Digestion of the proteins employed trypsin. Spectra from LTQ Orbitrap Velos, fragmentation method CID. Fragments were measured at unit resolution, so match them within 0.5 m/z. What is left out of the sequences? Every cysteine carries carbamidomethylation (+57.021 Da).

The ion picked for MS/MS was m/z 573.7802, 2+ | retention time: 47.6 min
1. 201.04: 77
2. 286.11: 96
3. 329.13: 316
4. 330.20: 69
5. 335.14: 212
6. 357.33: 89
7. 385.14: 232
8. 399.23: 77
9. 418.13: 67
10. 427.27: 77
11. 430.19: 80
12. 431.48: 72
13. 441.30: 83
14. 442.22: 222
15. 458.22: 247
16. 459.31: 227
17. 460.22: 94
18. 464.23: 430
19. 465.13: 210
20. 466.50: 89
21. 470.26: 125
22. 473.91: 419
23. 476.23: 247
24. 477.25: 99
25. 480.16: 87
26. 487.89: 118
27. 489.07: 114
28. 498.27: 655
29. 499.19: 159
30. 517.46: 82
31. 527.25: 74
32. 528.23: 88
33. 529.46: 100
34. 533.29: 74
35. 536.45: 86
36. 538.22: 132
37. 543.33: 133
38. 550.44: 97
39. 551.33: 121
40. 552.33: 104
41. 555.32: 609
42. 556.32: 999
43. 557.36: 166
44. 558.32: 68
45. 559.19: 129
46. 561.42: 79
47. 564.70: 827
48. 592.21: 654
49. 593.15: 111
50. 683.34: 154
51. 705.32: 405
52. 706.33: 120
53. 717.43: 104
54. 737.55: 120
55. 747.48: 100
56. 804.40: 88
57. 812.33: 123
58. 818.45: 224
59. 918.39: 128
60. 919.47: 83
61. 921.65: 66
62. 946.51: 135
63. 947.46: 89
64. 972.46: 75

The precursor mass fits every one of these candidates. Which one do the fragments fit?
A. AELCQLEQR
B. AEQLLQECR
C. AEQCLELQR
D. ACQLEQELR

Choice B (AEQLLQECR). Ion matches (b and y): 5 for A, 15 for B, 8 for C and 3 for D.

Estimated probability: 99%
Peak identities: 564.70: precursor-H2O++ | 592.21: y(4) | 555.32: b(5) | 464.23: y(3) | 473.91: y(7)++ | 705.32: y(5) | 329.13: b(3) | 818.45: y(6) | 442.22: b(4) | 335.14: y(2) | 683.34: b(6) | 946.51: y(7) | 538.22: y(8)++ or b(5)-NH3 | 812.33: b(7) | 706.33: y(5) isotope | 593.15: y(4) isotope | 947.46: y(7) isotope | 201.04: b(2) | 972.46: b(8) | 527.25: a(5)